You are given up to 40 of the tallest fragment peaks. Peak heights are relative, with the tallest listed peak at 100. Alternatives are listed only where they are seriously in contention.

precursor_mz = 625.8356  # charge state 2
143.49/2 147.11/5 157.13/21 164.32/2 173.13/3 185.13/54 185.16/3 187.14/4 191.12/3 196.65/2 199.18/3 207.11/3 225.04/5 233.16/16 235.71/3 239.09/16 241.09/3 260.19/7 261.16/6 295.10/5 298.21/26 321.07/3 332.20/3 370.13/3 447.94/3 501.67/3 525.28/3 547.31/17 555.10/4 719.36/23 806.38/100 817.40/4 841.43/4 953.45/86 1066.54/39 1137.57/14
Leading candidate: LALFSGDTGEIK, very strong
Mods: none
Formula: C56H91N13O19
Calculated monoisotopic mass: 1249.6554 Da
Error: +1.0 ppm
Share of listed intensity explained: 84%
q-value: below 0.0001
Source protein: RuvB-like 2 (RUVBL2, Q9Y230)
Location: 258-269
Organism: Homo sapiens
Precursor neutral mass: 1249.657 Da
Peptide ends: one end was not made by the enzyme
Order not fixed by the main ion series: G6-D7, T8-E10
What each peak is:
143.49/2 [?] 147.11/5 [y1] 157.13/21 [a2] 164.32/2 [?] 173.13/3 [?] 185.13/54 [b2] 185.16/3 [?] 187.14/4 [?] 191.12/3 [?] 196.65/2 [?] 199.18/3 [?] 207.11/3 [?] 225.04/5 [?] 233.16/16 [LF-CO internal] 235.71/3 [?] 239.09/16 [?] 241.09/3 [?] 260.19/7 [y2] 261.16/6 [LF internal] 295.10/5 [?] 298.21/26 [b3] 321.07/3 [?] 332.20/3 [ALF internal] 370.13/3 [?] 447.94/3 [?] 501.67/3 [?] 525.28/3 [?] 547.31/17 [y5] 555.10/4 [?] 719.36/23 [y7] 806.38/100 [y8] 817.40/4 [?] 841.43/4 [?] 953.45/86 [y9] 1066.54/39 [y10] 1137.57/14 [y11]

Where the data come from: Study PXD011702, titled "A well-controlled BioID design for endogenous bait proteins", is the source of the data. This sample is of Homo sapiens origin. Sample details: strain: HCT116; material: cells; treatment: doxorubicin and biotin; dose: doxorubicin 1 µM; biotin 50 µM; time: 24 h; medium: McCoy's 5A with dialyzed FBS; extract: streptavidin enrichment of biotinylated proteins. The proteins were cleaved with trypsin. What were the spectra measured on? Q Exactive. Fragments with a clear isotope pattern were recalculated as singly charged ions.